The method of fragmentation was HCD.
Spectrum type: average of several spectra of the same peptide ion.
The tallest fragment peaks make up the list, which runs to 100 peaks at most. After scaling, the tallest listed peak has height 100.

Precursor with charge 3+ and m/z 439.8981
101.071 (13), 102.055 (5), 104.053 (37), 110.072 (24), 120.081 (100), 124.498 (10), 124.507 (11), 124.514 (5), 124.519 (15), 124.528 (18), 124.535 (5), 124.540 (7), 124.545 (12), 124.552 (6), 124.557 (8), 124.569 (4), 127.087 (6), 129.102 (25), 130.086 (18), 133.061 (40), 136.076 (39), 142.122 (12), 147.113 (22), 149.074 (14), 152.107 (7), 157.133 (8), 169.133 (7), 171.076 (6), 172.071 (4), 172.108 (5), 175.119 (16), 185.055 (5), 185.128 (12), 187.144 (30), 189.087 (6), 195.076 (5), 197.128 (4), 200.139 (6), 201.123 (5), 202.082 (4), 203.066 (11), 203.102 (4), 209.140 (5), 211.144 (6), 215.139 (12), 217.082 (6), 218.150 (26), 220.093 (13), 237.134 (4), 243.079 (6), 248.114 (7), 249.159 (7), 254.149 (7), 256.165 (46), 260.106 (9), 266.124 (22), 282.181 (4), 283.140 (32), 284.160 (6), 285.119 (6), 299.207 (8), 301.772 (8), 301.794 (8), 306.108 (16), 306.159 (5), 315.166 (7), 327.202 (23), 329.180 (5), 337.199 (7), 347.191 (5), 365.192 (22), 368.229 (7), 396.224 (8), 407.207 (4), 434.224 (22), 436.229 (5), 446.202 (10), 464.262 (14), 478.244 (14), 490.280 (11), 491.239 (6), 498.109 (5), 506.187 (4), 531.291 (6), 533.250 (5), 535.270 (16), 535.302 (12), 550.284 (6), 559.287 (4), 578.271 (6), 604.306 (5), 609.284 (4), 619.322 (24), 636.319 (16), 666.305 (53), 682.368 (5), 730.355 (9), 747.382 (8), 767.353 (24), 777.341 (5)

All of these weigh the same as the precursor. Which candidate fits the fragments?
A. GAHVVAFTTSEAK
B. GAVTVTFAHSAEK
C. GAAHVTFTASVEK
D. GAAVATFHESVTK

Result: A, GAHVVAFTTSEAK.

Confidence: firm, 99%
Assigned peaks: a2 101.071, imm E 102.055, imm H 110.072, imm F 120.081, y1-H2O 129.102, y1-NH3 130.086, y1 147.113, y2-H2O 200.139, y2-NH3 201.123, y2 218.150, b3-H2O 248.114, b3 266.124, y3-H2O 329.180, a4 337.199, y3 347.191, b4 365.192, y4 434.224, b5 464.262, y5 535.270, b6 535.302, y6 636.319, b7 682.368